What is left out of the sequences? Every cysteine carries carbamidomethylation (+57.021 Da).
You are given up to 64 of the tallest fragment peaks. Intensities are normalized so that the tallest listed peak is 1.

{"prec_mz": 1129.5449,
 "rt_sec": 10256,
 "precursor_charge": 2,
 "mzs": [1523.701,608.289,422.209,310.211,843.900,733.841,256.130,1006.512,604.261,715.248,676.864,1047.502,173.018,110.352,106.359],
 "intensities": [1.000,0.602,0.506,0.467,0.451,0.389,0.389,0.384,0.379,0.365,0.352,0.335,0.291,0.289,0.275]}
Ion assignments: 310.211 is b3-18, 422.209 is y4, 608.289 is y5, 843.900 is y15^2, 1006.512 is y9
Assignment: LTIEDYPYAADGLEVWGAM[+15.9949]K, probable
Modifications: oxidation on M19 | Elemental formula: C103H152N22O33S | Error: +6.2 ppm | Share of listed intensity explained: 37% | Bond coverage: 4 of 19 | Source protein: Lipoxygenase (LOC112292633, A9U1H4) | Position in protein: 688-707 | Order not fixed by the main ion series: L1-D5, Y6-D11, G12-V15, G17-K20

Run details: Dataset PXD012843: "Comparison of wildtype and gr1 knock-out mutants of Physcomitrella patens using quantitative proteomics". The sample was sourced from Physcomitrium patens. Proteins were cut into peptides with trypsin. MS/MS on Q Exactive, fragmentation by HCD.